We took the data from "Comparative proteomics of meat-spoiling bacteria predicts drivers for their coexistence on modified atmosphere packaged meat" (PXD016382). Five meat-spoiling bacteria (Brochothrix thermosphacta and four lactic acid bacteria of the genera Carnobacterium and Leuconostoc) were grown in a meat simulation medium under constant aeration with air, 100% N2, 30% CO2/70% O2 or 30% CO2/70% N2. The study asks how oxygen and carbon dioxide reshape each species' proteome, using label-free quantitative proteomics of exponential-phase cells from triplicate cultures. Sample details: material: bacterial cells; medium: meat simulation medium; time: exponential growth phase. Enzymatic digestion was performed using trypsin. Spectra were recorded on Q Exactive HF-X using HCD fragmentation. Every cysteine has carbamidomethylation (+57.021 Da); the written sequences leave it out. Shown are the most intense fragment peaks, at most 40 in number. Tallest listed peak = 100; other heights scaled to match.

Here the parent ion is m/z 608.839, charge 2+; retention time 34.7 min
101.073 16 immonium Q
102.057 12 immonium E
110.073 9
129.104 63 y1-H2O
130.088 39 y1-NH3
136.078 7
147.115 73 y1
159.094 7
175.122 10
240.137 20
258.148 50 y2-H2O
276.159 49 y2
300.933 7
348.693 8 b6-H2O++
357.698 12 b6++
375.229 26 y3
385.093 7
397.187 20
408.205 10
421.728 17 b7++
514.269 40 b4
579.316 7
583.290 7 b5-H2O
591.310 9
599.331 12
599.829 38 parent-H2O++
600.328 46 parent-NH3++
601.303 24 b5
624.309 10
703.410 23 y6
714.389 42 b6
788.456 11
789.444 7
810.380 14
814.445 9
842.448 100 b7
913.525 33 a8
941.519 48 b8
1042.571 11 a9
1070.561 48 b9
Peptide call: RLEDSLQVEK
How sure: firm, 99%
PTMs: none
Molecular formula: C51H89N15O19
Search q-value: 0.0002
Protein: Chromosome partition protein Smc (smc, A0AAW9JV18)
Organism: Carnobacterium maltaromaticum
Order not shown by the fragments: R1-D4